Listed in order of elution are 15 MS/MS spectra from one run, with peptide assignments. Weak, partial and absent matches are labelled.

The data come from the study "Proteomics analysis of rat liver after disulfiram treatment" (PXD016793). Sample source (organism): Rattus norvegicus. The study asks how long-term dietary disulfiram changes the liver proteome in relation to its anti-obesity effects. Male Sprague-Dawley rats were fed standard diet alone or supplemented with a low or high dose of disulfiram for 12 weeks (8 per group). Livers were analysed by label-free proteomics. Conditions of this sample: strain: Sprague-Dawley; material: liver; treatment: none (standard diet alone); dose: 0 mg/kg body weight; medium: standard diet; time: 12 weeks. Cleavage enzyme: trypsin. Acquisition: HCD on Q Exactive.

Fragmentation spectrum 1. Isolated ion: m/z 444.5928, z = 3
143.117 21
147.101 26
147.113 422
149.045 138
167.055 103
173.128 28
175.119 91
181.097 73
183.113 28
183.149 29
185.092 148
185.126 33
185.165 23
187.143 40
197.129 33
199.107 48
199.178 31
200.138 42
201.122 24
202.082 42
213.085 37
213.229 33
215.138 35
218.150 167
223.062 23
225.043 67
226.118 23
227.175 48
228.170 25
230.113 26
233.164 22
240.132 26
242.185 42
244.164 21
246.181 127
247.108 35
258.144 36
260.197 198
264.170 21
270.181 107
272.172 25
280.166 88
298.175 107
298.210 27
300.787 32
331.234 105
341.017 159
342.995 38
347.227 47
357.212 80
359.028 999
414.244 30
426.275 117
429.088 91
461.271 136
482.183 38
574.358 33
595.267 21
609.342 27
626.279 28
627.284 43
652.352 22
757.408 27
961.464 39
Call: LKKEEEISNLK with an M+1 precursor
Confidence: confident, 99%
Calculated mass: 1329.7504 Da
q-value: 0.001
From protein: Rho-associated protein kinase 1 (Rock1, Q63644)
Measured neutral mass: 1330.757 Da (M+1 peak)
Order taken from the database: K3-E6, S8-N9
Assignments: 147.113 -> y1; 260.197 -> y2; 461.271 -> y4; 357.212 -> y3-NH3; 242.185 -> b2; 574.358 -> y5; 609.342 -> y10++; 757.408 -> b6

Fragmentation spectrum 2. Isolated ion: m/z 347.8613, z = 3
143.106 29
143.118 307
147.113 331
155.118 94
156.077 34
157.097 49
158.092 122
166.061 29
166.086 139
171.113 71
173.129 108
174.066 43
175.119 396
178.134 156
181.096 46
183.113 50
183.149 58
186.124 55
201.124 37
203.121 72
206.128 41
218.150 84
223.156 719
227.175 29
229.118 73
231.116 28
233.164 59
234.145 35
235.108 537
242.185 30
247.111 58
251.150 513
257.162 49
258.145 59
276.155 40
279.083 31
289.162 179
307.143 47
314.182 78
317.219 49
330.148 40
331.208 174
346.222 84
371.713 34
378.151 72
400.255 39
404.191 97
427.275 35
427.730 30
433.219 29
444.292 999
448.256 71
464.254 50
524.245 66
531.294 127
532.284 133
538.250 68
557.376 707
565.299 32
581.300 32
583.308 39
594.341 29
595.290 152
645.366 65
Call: GLEPLKN[Deamidated]NR
Confidence: probable, 90%
Also possible: GLEPLKNN[Deamidated]R (unlikely, 5%)
The fragments leave the site open.
Calculated mass: 1040.5615 Da
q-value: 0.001
From protein: Glutamate--cysteine ligase catalytic subunit (Gclc, P19468)
Measured neutral mass: 1040.562 Da
Order taken from the database: G1-L2
Assignments under the best match: 175.119 -> y1; 143.118 -> a2; 289.162 -> y2; 532.284 -> y4; 158.092 -> y1-NH3; 404.191 -> y3; 171.113 -> b2; 645.366 -> y5; 371.713 -> y6++

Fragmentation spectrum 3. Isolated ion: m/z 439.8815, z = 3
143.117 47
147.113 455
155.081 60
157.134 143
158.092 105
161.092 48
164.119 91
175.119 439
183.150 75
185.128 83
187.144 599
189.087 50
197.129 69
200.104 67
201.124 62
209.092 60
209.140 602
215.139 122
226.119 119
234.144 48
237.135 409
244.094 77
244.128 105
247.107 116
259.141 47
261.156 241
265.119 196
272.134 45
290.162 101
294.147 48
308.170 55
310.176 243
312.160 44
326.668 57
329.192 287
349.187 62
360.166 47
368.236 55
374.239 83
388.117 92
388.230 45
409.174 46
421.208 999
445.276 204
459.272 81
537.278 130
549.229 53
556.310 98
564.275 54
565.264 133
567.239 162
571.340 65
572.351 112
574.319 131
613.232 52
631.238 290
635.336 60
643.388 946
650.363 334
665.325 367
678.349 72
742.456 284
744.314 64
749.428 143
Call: [Glu->pyro-Glu]-EEM[Oxidation]KDIEALNK
Confidence: likely, 65%
Also possible: something else (unlikely, 35%)
Measured neutral mass: 1316.623 Da
Assignments: 147.113 -> y1; 631.238 -> b5; 261.156 -> y2; 445.276 -> y4; 567.239 -> b5-CH4SO; 574.319 -> y5; 244.128 -> y2-NH3; 556.310 -> y5-H2O; 388.117 -> b3; 374.239 -> y3; 613.232 -> b5-H2O

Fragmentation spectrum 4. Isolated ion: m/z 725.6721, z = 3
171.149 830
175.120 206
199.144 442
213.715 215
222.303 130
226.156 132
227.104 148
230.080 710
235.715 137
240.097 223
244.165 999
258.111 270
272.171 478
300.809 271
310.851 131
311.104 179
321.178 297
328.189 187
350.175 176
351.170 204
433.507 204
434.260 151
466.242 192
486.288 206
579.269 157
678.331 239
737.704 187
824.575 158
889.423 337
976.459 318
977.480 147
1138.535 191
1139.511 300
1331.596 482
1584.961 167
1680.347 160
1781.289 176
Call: VVEQEGTTPEESPNPDH[Carbamidomethyl]PR
Confidence: possible, 40%
Also possible: something else (possible, 60%)
Measured neutral mass: 2173.994 Da
Assignments: 171.149 -> a2; 1331.596 -> y11; 272.171 -> y2; 199.144 -> b2; 889.423 -> y7; 976.459 -> y8; 678.331 -> y5; 175.120 -> y1; 328.189 -> b3

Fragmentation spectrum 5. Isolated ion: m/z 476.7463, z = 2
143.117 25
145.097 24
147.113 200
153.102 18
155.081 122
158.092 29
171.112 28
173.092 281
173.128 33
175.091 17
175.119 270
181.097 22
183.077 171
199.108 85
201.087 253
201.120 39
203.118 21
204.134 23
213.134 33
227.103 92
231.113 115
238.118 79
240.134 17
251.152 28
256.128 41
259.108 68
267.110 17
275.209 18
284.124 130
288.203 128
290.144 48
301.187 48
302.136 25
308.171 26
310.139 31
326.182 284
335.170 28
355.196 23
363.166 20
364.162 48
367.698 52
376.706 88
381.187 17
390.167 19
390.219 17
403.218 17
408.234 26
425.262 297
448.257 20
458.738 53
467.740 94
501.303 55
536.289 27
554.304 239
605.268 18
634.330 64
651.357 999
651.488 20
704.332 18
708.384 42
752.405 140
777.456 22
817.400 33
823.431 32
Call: EATPEHIR
Confidence: confident, 99%
Calculated mass: 951.4774 Da
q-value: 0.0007
Measured neutral mass: 951.478 Da
Cleavage: one end was not made by the enzyme
Order taken from the database: E1-A2
Assignments: 651.357 -> y5; 425.262 -> y3; 326.182 -> y5++; 173.092 -> a2; 175.119 -> y1; 201.087 -> b2; 554.304 -> y4; 183.077 -> b2-H2O; 752.405 -> y6; 284.124 -> b3-H2O; 288.203 -> y2; 467.740 -> parent-H2O++; 227.103 -> internal PE; 376.706 -> y6++; 199.108 -> internal TP; 634.330 -> y5-NH3; 367.698 -> y6-H2O++; 364.162 -> internal PEH; 158.092 -> y1-NH3; 251.152 -> internal HI; 171.112 -> internal TP-CO; 536.289 -> y4-H2O; 408.234 -> y3-NH3; 302.136 -> b3; 181.097 -> internal TP-H2O; 403.218 -> y7-H2O++; 267.110 -> internal EH

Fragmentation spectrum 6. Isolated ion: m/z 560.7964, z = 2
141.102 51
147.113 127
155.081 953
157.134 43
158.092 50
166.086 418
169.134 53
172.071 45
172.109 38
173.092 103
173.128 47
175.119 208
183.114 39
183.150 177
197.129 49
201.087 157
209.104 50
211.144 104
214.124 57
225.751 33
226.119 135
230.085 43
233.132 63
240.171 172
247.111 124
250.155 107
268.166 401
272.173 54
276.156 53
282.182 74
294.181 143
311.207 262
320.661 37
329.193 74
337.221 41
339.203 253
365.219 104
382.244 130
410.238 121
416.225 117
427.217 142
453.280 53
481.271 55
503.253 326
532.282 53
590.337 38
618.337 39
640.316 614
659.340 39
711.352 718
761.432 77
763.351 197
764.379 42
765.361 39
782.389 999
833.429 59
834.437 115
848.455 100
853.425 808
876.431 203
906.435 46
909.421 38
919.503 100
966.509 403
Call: GPLAAAHSSGPR
Confidence: confident, 99%
Calculated mass: 1119.5785 Da
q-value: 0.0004
Measured neutral mass: 1119.578 Da
Cleavage: one end was not made by the enzyme
Order taken from the database: none
Assignments: 782.389 -> y8; 155.081 -> b2; 853.425 -> y9; 711.352 -> y7; 640.316 -> y6; 966.509 -> y10; 268.166 -> b3; 503.253 -> y5; 311.207 -> a4; 339.203 -> b4; 175.119 -> y1; 183.150 -> internal PL-CO; 240.171 -> a3; 427.217 -> y9++; 382.244 -> a5; 410.238 -> b5; 416.225 -> y4; 250.155 -> b3-H2O; 211.144 -> internal PL; 282.182 -> internal PLA; 329.193 -> y3; 481.271 -> b6; 272.173 -> y2; 453.280 -> a6; 532.282 -> y11++; 158.092 -> y1-NH3; 209.104 -> internal AH; 764.379 -> y8-H2O; 765.361 -> y8-NH3; 618.337 -> b7; 590.337 -> a7; 320.661 -> y6++

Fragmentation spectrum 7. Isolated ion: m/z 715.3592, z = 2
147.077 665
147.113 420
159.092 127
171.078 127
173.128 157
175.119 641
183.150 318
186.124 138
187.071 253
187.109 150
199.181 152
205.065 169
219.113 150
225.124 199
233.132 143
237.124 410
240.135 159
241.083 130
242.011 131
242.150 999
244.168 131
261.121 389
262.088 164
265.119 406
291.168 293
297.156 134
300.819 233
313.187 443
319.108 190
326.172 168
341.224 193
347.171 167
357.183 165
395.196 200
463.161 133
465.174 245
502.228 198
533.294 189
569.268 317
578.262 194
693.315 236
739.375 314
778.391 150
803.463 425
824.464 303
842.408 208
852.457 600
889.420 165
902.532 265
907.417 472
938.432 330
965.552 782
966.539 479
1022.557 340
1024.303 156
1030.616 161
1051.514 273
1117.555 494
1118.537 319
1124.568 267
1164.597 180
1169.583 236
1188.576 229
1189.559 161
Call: AERPDGLILGM[Oxidation]GGQ
Confidence: confident, 99%
Calculated mass: 1428.7031 Da
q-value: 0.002
From protein: Carbamoyl-phosphate synthase [ammonia], mitochondrial (Cps1, P07756)
Measured neutral mass: 1428.704 Da
Cleavage: one end was not made by the enzyme
Order taken from the database: A1-R3, P4-D5, G6-L7
Assignments: 965.552 -> b9; 147.077 -> y1; 852.457 -> b8; 261.121 -> y3; 1022.557 -> b10; 569.268 -> b5; 739.375 -> b7; 824.464 -> a8; 187.071 -> y2-NH3; 465.174 -> y5; 1169.583 -> b11; 578.262 -> y6; 319.108 -> internal GM[Oxidation]GG; 357.183 -> b3; 262.088 -> internal GM[Oxidation]G

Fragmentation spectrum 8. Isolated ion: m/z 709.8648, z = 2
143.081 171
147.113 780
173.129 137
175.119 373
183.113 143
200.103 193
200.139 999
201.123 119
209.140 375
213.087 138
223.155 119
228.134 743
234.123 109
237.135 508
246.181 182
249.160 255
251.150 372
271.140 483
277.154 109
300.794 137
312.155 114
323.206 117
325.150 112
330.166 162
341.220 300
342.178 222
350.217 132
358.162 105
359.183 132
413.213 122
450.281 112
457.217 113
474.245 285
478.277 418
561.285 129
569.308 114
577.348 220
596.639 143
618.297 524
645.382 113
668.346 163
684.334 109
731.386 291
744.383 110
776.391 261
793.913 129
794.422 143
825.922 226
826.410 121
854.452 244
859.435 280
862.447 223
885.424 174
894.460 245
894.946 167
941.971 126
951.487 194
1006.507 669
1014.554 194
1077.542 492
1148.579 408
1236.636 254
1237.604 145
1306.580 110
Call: AAQAAFQLGSPW[Oxidation]R
Confidence: likely, 65%
Also possible: AAQAAFQLGSP[Oxidation]WR (unlikely, 10%); something else (unlikely, 25%)
The fragments leave the site open.
Measured neutral mass: 1417.715 Da
Assignments under the best match: 1006.507 -> y8; 618.297 -> y5; 1077.542 -> y9; 271.140 -> b3; 1148.579 -> y10; 175.119 -> y1; 731.386 -> y6; 474.245 -> y3; 859.435 -> y7; 342.178 -> b4; 143.081 -> b2; 359.183 -> y2-H2O; 413.213 -> b5; 457.217 -> y3-NH3; 325.150 -> b4-NH3

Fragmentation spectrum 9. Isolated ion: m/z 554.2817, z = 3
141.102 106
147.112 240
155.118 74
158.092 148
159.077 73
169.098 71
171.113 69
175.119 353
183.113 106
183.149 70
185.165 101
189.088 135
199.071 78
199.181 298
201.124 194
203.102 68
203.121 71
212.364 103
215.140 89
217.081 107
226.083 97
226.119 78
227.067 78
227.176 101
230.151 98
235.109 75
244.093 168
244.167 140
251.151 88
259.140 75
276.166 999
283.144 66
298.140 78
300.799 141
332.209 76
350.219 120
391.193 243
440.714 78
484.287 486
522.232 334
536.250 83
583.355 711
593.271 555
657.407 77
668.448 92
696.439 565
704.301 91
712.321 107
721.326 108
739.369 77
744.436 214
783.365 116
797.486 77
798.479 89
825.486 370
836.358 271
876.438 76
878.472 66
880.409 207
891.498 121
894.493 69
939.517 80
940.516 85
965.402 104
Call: IRVDVLEN[Deamidated]QAMDTR
Confidence: probable, 95%
Calculated mass: 1659.8250 Da
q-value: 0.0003
Measured neutral mass: 1659.823 Da
Order taken from the database: I1-D4
Assignments: 276.166 -> y2; 583.355 -> b5; 696.439 -> b6; 593.271 -> y5; 484.287 -> b4; 825.486 -> b7; 175.119 -> y1; 522.232 -> y4; 836.358 -> y7; 391.193 -> y3; 244.093 -> internal N[Deamidated]Q; 158.092 -> y1-NH3; 189.088 -> internal DT-CO; 721.326 -> y6; 217.081 -> internal DT; 965.402 -> y8; 668.448 -> a6; 704.301 -> y6-NH3; 940.516 -> b8; 199.071 -> internal DT-H2O; 797.486 -> a7; 259.140 -> y2-NH3

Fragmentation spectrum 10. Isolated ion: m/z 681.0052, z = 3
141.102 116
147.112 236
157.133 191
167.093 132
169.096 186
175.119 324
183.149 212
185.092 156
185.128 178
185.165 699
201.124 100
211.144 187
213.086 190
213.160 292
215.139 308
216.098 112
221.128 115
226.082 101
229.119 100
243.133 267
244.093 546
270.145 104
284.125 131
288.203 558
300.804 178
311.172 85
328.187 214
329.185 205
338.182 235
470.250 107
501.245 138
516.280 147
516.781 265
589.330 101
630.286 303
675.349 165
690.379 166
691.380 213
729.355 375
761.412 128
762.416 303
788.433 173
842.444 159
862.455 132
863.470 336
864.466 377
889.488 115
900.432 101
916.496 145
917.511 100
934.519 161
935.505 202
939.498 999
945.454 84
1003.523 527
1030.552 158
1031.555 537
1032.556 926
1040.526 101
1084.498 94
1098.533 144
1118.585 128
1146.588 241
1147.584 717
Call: LEAYH[Carbamidomethyl]TQTTPLVEYYR
Confidence: likely, 65%
Also possible: something else (unlikely, 35%)
Measured neutral mass: 2039.994 Da
Assignments: 939.498 -> y7; 729.355 -> y5; 175.119 -> y1; 215.139 -> a2; 630.286 -> y4; 243.133 -> b2; 338.182 -> y2; 842.444 -> y6; 501.245 -> y3; 470.250 -> y7++; 1040.526 -> y8; 900.432 -> b7; 1084.498 -> b9-H2O

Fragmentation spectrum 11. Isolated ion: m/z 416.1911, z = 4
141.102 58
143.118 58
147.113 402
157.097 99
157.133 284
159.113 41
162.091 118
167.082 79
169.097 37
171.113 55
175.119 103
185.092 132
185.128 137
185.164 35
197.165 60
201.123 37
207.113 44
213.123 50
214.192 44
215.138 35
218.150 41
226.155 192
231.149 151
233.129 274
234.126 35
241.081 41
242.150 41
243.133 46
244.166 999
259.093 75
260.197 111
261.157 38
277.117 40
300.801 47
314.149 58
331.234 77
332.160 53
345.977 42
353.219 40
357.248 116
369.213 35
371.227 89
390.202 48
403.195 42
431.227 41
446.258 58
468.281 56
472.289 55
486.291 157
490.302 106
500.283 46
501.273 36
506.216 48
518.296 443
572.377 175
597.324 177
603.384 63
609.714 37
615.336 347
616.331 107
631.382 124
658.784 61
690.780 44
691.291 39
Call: IAPSFAVESM[Oxidation]EDALK with a calcium ion in place of two protons (+37.947 Da) (unlocalised)
Confidence: probable, 90%
From protein: Carbamoyl-phosphate synthase [ammonia], mitochondrial (Cps1, P07756)
Measured neutral mass: 1660.735 Da
Assignments: 147.113 -> y1; 157.133 -> a2; 185.128 -> b2; 260.197 -> y2; 331.234 -> y3; 658.784 -> y12-CH4SO++; 446.258 -> y4; 690.780 -> y12++; 369.213 -> b4

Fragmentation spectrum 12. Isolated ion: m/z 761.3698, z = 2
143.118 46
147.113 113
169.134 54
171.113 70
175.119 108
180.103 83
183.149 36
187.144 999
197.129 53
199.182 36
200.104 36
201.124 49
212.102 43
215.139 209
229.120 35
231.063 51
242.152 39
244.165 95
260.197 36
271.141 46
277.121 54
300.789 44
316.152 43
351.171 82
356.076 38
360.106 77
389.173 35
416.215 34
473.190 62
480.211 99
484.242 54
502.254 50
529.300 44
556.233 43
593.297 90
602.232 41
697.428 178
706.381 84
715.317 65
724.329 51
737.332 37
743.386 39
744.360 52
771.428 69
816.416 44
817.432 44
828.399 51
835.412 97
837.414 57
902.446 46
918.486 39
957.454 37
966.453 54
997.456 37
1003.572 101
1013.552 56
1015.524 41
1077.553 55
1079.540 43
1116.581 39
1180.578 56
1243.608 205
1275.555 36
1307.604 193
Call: TLN[Deamidated]DELEIIEGM[Oxidation]K
Confidence: confident, 98%
Calculated mass: 1520.7280 Da
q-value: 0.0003
From protein: 60 kDa heat shock protein, mitochondrial (Hspd1, P63039)
Measured neutral mass: 1520.725 Da
Order taken from the database: T1-L2, N3-D4, E5-L6, G11-M12
Assignments: 187.144 -> a2; 215.139 -> b2; 1243.608 -> y11-CH4SO; 1307.604 -> y11; 147.113 -> y1; 480.211 -> y4; 835.412 -> y7; 593.297 -> y5; 706.381 -> y6; 351.171 -> y3; 360.106 -> internal N[Deamidated]DE; 771.428 -> y7-CH4SO; 473.190 -> internal LN[Deamidated]DE; 1013.552 -> y9-CH4SO; 1077.553 -> y9; 277.121 -> y2-NH3; 197.129 -> b2-H2O; 231.063 -> internal N[Deamidated]D; 201.124 -> internal LN[Deamidated]-CO; 529.300 -> y5-CH4SO; 556.233 -> b5-H2O; 229.120 -> internal LN[Deamidated]; 416.215 -> y4-CH4SO

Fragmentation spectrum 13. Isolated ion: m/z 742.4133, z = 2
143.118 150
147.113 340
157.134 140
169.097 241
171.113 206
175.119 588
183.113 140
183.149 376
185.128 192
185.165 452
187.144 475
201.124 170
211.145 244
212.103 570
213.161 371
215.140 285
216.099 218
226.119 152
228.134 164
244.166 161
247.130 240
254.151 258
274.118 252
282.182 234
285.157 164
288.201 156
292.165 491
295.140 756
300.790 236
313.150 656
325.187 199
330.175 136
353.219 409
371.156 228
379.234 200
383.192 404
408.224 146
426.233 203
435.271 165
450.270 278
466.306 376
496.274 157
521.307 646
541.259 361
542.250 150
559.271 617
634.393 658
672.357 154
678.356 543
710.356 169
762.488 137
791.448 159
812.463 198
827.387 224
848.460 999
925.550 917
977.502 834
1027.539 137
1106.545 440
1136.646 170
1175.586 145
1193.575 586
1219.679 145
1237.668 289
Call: YKPAPLAALPNTLD
Confidence: probable, 85%
Also possible: something else (unlikely, 15%)
Calculated mass: 1482.8082 Da
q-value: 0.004
Measured neutral mass: 1482.812 Da
Cleavage: one end was not made by the enzyme
Order taken from the database: Y1-K2, P3-A8, P10-N11, L13-D14
Assignments: 925.550 -> b9; 559.271 -> y5; 292.165 -> b2; 541.259 -> y5-H2O; 247.130 -> y2; 812.463 -> b8; 1136.646 -> b11; 672.357 -> y6; 542.250 -> y5-NH3; 1219.679 -> b12-H2O

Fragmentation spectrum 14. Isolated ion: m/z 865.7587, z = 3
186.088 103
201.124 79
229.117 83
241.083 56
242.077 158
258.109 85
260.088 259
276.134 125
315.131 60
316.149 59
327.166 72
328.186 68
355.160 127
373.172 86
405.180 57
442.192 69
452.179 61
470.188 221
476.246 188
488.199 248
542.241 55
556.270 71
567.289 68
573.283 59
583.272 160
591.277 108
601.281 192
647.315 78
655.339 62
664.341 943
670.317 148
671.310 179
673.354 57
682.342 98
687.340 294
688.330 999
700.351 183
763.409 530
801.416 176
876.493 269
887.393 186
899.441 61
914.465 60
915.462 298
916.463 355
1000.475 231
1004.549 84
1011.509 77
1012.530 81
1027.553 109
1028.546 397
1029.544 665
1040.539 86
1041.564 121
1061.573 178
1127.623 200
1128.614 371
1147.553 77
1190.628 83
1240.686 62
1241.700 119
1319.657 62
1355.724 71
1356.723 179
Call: LLGQC[Carbamidomethyl]DAEIFQEEGQIVPTYQR with an M+1 precursor
Confidence: confident, 99%
Calculated mass: 2593.2483 Da
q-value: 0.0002
From protein: Glucokinase regulatory protein (Gckr, Q07071)
Measured neutral mass: 2594.254 Da (M+1 peak)
Order taken from the database: L1-E8, T19-R22
Assignments: 664.341 -> y5; 763.409 -> y6; 876.493 -> y7; 1000.475 -> b9; 887.393 -> b8; 1061.573 -> y9; 1004.549 -> y8; 647.315 -> y5-NH3; 1147.553 -> b10; 567.289 -> y4; 1319.657 -> y11; 315.131 -> internal EGQ; 405.180 -> internal FQE

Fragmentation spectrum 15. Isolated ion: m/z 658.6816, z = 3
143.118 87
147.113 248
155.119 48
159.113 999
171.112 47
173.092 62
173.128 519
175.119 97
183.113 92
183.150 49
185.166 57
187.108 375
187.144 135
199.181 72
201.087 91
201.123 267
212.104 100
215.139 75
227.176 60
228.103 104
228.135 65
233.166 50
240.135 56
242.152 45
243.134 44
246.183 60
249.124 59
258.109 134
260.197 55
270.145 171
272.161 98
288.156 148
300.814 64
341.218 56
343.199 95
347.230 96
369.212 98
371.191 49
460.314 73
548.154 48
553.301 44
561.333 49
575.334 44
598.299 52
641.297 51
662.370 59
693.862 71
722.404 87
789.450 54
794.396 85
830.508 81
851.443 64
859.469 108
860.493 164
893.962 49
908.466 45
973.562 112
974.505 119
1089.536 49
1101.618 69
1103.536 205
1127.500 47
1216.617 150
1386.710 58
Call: SVTVAEGLIEDHFDITVK with an M+1 precursor
Confidence: confident, 99%
Calculated mass: 1972.0153 Da
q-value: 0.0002
From protein: Endoplasmic reticulum aminopeptidase 1 (Erap1, Q9JJ22)
Measured neutral mass: 1973.023 Da (M+1 peak)
Order taken from the database: S1-V2, V4-E6, G7-L8
Assignments: 159.113 -> a2; 173.128 -> internal VT-CO; 187.108 -> b2; 201.123 -> internal VT; 147.113 -> y1; 1103.536 -> y9; 270.145 -> b3-H2O; 1216.617 -> y10; 288.156 -> b3; 187.144 -> internal IT-CO; 258.109 -> internal AEG; 974.505 -> y8; 859.469 -> y7; 272.161 -> internal TVA; 369.212 -> b4-H2O; 347.230 -> y3; 183.113 -> internal VT-H2O; 201.087 -> internal AE; 722.404 -> y6; 143.118 -> internal VA-CO; 215.139 -> internal IT; 460.314 -> y4; 199.181 -> internal LI-CO; 693.862 -> y12++; 173.092 -> internal AE-CO; 227.176 -> internal LI; 246.183 -> y2; 1386.710 -> y12; 371.191 -> internal AEGL; 893.962 -> y16++; 171.112 -> internal VA; 575.334 -> y5; 243.134 -> internal IE